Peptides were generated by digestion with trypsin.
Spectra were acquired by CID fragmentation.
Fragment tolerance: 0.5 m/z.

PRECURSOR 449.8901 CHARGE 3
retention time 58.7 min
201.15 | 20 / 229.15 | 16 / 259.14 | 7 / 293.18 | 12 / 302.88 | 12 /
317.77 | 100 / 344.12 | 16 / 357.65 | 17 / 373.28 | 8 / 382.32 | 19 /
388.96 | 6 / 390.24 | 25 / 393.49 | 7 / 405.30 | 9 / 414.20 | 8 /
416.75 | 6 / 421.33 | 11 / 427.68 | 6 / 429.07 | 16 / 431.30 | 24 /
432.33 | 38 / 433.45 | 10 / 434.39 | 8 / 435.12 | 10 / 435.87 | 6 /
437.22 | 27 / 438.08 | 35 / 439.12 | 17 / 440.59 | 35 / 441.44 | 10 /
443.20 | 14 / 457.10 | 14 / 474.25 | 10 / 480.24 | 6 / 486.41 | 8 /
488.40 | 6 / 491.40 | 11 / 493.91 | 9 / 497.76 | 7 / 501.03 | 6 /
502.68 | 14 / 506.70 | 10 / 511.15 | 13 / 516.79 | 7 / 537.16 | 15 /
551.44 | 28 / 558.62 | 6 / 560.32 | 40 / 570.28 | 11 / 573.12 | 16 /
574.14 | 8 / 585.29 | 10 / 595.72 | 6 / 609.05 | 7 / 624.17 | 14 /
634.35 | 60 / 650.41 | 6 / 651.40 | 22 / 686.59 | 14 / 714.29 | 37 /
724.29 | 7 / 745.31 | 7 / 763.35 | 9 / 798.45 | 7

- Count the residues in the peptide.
  Peptide length = 11 residues.

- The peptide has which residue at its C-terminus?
  Arginine [R].

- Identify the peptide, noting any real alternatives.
  1. DLDIQEPFNTR (near certain, 99%)

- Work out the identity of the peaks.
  {"201.15": "a(2)", "229.15": "b(2)", "259.14": "y(2)-NH3", "293.18": "b(5)^2", "317.77": "y(5)^2", "344.12": "b(3)", "357.65": "b(6)^2", "382.32": "y(6)^2", "390.24": "y(3)", "457.10": "b(4)", "502.68": "y(8)^2", "537.16": "y(4) or b(9)^2", "560.32": "y(9)^2", "585.29": "b(5)", "634.35": "y(5)", "714.29": "b(6)", "745.31": "y(6)-H2O", "763.35": "y(6)"}

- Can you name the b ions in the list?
  b2, b3, b4, b5 and b6.

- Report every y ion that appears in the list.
  y3, y5, y6, y8 and y9.

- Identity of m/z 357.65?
  m/z 357.65, ion b(6)^2, the first 6 residues (DLDIQE), charge 2+.